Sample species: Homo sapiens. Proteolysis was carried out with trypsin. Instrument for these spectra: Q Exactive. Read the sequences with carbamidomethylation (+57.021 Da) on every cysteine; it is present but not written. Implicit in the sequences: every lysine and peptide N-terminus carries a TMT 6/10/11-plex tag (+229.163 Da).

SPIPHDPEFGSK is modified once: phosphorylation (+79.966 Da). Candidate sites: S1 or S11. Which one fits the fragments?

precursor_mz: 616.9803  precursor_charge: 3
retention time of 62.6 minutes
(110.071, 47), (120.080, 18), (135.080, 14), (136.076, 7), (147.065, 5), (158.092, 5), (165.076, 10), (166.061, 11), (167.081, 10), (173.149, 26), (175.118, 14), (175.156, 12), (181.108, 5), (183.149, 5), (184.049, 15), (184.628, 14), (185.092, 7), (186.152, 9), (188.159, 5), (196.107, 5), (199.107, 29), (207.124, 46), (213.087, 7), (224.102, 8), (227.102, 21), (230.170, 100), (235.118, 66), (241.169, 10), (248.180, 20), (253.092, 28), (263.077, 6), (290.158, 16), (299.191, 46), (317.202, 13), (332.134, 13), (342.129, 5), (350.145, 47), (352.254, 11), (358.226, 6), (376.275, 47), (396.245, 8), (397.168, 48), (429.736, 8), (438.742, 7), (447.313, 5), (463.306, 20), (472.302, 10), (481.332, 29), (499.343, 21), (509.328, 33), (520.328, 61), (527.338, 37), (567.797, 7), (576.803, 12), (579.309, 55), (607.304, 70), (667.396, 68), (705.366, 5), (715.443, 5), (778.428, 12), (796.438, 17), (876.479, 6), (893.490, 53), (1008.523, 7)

Site: S1. Peptide: S(ph)PIPHDPEFGSK. Localization to S1 is in line with y3 at 520.328, b3 at 607.304 and y4 at 667.396; localization to S11 is not.

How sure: 99%
Peak labels: 230.170 is tag ion | 607.304 is b3 | 667.396 is y4 | 235.118 is internal PH | 520.328 is y3 | 579.309 is a3 | 893.490 is y6 | 397.168 is b1 | 350.145 is internal PHD | 110.071 is immonium H | 376.275 is y1 | 207.124 is internal PH-CO | 509.328 is b3-H3PO4 | 199.107 is internal PE-CO | 253.092 is internal HD | 227.102 is internal PE | 463.306 is y2 | 120.080 is immonium F | 796.438 is y5 | 778.428 is y5-H2O | 429.736 is b6-H3PO4 2+ | 396.245 is b2-H3PO4 | 213.087 is internal DP | 185.092 is internal DP-CO | 1008.523 is y7 | 342.129 is internal DPE